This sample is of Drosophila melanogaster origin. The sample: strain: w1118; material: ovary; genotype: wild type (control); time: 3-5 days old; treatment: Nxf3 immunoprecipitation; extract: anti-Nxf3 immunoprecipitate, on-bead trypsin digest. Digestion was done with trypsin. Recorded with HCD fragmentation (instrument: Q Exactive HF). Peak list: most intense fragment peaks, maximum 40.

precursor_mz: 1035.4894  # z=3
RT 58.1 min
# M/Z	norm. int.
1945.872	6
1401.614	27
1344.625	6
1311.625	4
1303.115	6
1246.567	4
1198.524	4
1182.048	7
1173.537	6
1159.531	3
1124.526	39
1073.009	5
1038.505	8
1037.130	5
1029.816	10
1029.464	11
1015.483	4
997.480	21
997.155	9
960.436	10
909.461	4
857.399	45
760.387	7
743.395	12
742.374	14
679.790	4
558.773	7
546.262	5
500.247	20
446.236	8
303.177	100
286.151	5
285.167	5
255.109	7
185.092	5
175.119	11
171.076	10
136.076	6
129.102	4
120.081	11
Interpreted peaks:
175.119 → y1+ +R
303.177 → y2+ +Q
546.262 → y4+ +QD
960.436 → y8+
558.773 → y9++ +R
909.461 → y16++
1038.505 → y18++ +EE
1124.526 → y20++ +GD
1182.048 → y21++ +N[Deamidated]
1246.567 → y22++ +E
1303.115 → y23++ +L
500.247 → b4+
742.374 → b6+ +LE
857.399 → b7+ +N[Deamidated]
679.790 → b12++
1073.009 → b19++
285.167 → y2-H2O+
286.151 → y2-NH3+
1173.537 → y21-NH3++
255.109 → b2-NH3+
1029.816 → precursor-NH3+++
185.092 → internal PS
120.081 → immonium F
First choice: DRLDLEN[Deamidated]GDEEALFAAVERPSTEQDQR, probability 99%
Monoisotopic mass: 3103.4330 Da | Mass error: +4.3 ppm | Bonds covered: 12 of 26 | Measured neutral mass: 3103.446 Da | Stretches of unproven order: D1-D4, G8-D9, L13-E18, P20-E23, Q24-D25